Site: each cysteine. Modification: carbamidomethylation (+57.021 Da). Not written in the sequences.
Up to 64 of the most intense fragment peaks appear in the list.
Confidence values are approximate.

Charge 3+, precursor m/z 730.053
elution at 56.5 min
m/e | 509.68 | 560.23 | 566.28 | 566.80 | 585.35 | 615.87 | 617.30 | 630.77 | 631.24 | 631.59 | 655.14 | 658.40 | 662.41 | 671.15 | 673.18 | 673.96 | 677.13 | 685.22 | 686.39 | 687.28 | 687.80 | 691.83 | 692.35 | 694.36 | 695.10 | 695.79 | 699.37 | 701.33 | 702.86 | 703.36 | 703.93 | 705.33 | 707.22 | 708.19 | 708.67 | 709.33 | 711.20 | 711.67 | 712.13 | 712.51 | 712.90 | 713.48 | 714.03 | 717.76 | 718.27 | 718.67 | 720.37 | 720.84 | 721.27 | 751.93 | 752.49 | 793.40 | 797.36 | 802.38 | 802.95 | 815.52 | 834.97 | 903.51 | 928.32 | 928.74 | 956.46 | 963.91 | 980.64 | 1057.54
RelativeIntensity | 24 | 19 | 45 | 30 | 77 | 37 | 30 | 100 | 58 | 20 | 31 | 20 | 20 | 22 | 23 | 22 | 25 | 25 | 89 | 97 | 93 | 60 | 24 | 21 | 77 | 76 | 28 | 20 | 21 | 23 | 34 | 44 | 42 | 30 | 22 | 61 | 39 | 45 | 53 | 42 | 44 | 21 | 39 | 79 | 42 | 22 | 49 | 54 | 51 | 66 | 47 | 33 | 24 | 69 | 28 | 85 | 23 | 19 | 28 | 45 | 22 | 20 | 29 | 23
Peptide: YLEDRHGFIEIETPILSR
Estimated probability: 99%
Modifications: none; Formula: C99H154N26O30; Monoisotopic mass: 2187.1324 Da; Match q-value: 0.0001
Fragment annotation:
509.68	b8++
566.28	b9++
585.35	y5
630.77	b10++
686.39	y6
687.28	b11++
751.93	b12++
797.36	b6-NH3 or y7-H2O
802.38	b13++
815.52	y7
928.74	y8
956.46	y16++
963.91	b16++
1057.54	y9

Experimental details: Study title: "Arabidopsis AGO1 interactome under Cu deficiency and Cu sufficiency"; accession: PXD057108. Source organism: Arabidopsis thaliana. Conditions of this sample: strain: Col-0; material: seedlings; time: 12 days growth; extract: Strep-Tactin affinity purification of TST-AGO1 complexes. Digestion of the proteins employed trypsin. Fragmentation by CID; spectra measured on Orbitrap Fusion. MS2 resolution: low (0.5 m/z tolerance).